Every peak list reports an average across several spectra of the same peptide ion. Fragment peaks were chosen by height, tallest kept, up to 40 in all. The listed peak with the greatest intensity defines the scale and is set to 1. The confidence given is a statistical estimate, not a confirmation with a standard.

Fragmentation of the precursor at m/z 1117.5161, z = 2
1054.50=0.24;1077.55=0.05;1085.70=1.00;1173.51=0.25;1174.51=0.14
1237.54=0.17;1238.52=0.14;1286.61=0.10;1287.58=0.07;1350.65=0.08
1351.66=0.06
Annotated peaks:
1237.54 → y12
1350.65 → y13 +I
1054.50 → b9
1238.52 → y12 isotope
1351.66 → y13 isotope
Proposed peptides:
1. IM(ox)EIDEHIGC(cam)AM(ox)SGLIADAR: 0.60

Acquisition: Species: Zea mays. Fragmented by HCD. Fragments were measured at unit resolution, so match them within 0.5 m/z.